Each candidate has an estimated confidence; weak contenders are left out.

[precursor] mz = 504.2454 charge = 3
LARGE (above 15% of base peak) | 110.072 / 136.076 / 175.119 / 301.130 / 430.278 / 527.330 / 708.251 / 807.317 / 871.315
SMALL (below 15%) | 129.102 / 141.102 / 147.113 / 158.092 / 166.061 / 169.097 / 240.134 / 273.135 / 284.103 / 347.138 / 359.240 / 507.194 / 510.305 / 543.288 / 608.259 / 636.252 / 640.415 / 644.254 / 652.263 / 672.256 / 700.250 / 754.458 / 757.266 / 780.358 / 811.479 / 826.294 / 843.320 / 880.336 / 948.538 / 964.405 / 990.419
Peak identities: y(1)+ (175.119), y(3)+ (359.240), y(4)+ (430.278), y(5)+ (527.330), y(6)+ (640.415), y(7)+ (754.458), y(8)+ (811.479), y(9)+ (948.538), b(2)+ (301.130), b(5)+ (700.250), b(6)+ (757.266), b(7)+ (871.315), y(1)-NH3+ (158.092), y(5)-NH3+ (510.305), b(5)-CH4SO+ (636.252), b(7)-CH4SO+ (807.317), a(2)+ (273.135), a(5)+ (672.256), a(7)+ (843.320), PA-CO internal (141.102), PA internal (169.097), PAA internal (240.134), immonium H (110.072), immonium Y (136.076)
Leading candidate: YHM(+15.99)DHGNLPAALR
Estimated confidence: secure
Formula: C65H99N21O19S; Calculated mass: 1509.7147 Da; Precursor error: -0.2 ppm; Bonds covered: 9 of 12; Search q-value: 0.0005; Observed mass: 1509.714 Da; Residues whose order the peaks leave open: Y1-H2, M3-D4, A11-L12

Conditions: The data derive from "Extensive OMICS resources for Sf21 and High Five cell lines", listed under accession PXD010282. Species listed for the study: Spodoptera frugiperda and Trichoplusia ni. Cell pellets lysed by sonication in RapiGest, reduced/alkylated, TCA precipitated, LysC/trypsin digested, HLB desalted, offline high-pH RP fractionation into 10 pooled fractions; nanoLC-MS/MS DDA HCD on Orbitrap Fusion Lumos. Conditions of this sample: strain: Sf21; material: cells; extract: tryptic peptides, high pH reversed-phase prefractionated; method: MaxQuant Andromeda peak list, HCD FTMS. Enzyme used for proteolysis: trypsin. The software merged each recognised isotope cluster into one peak at charge 1.